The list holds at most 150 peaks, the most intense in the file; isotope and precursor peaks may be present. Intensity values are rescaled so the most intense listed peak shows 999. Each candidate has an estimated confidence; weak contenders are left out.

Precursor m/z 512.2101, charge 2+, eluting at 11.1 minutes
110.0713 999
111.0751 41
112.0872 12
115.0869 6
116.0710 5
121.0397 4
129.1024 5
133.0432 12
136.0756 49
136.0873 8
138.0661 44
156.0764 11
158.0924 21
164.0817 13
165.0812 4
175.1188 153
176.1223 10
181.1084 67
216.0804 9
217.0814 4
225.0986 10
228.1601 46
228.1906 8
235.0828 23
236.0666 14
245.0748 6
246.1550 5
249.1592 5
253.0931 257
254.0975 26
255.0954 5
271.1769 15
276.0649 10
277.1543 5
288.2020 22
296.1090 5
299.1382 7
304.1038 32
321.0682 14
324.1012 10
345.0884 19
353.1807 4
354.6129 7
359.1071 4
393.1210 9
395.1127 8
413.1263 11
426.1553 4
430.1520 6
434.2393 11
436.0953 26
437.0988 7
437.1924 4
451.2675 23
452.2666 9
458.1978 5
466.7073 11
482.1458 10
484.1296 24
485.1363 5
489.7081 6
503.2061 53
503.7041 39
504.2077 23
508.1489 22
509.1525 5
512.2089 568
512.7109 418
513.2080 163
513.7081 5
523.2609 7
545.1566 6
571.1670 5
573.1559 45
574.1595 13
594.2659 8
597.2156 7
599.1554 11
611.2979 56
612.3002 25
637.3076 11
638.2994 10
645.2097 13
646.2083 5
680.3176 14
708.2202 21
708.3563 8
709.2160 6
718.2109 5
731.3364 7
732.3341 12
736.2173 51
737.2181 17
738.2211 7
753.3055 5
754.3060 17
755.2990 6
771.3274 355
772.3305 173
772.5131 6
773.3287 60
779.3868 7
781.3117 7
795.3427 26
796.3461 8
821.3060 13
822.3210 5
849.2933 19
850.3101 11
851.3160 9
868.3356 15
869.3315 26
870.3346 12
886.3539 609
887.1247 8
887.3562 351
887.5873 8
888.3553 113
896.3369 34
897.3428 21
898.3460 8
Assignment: HDC[Carbamidomethyl]C[Carbamidomethyl]YIR (prob. 0.99)
Modifications: carbamidomethylation on C3 and carbamidomethylation on C4
Chemical formula: C41H62N14O13S2
Monoisotopic mass: 1022.4062 Da
Precursor mass error: -0.6 ppm
Backbone bonds with an ion: 6 of 6
Peak labels:
  175.1188 y1
  288.2020 y2
  451.2675 y3
  611.2979 y4
  771.3274 y5
  886.3539 y6
  253.0931 b2
  413.1263 b3
  573.1559 b4
  736.2173 b5
  849.2933 b6
  158.0924 y1-NH3
  271.1769 y2-NH3
  434.2393 y3-NH3
  594.2659 y4-NH3
  754.3060 y5-NH3
  868.3356 y6-H2O
  869.3315 y6-NH3
  235.0828 b2-H2O
  395.1127 b3-H2O
  718.2109 b5-H2O
  225.0986 a2
  545.1566 a4
  708.2202 a5
  821.3060 a6
  503.2061 prec-H2O^2
  512.2089 prec^2
  249.1592 int. YI-CO
  276.0649 int. DC[Carbamidomethyl]
  277.1543 int. YI
  296.1090 int. C[Carbamidomethyl]Y-CO
  321.0682 int. C[Carbamidomethyl]C[Carbamidomethyl]
  324.1012 int. C[Carbamidomethyl]Y
  436.0953 int. DC[Carbamidomethyl]C[Carbamidomethyl]
  484.1296 int. C[Carbamidomethyl]C[Carbamidomethyl]Y
  597.2156 int. C[Carbamidomethyl]C[Carbamidomethyl]YI
  599.1554 int. DC[Carbamidomethyl]C[Carbamidomethyl]Y
  110.0713 imm(H)
  112.0872 imm(R-NH3)
  133.0432 imm(C(cam))
  136.0756 imm(Y)
  111.0751 imm(H) iso1
  176.1223 y1 iso1
  254.0975 b2 iso1
  437.0988 int. DC[Carbamidomethyl]C[Carbamidomethyl] iso1
  452.2666 y3 iso1
  485.1363 int. C[Carbamidomethyl]C[Carbamidomethyl]Y iso1
  503.7041 prec-H2O^2 iso1
  504.2077 prec-H2O^2 iso2
  512.7109 prec^2 iso1
  513.2080 prec^2 iso2
  513.7081 prec^2 iso3
  574.1595 b4 iso1
  612.3002 y4 iso1
  737.2181 b5 iso1
  738.2211 b5 iso2
  772.3305 y5 iso1
  773.3287 y5 iso2
  870.3346 y6-NH3 iso1
  887.3562 y6 iso1
  888.3553 y6 iso2

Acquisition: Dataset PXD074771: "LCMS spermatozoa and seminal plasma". The sample is from Equus caballus. Ejaculates separated into seminal plasma and sperm pellet; proteins digested and analysed by Vanquish nanoLC with Orbitrap Exploris 240 in DDA mode; Sequest HT search against horse UniProt proteome, 1% FDR. Sample conditions: material: seminal plasma. The proteins underwent trypsin digestion. Fragmentation used: HCD.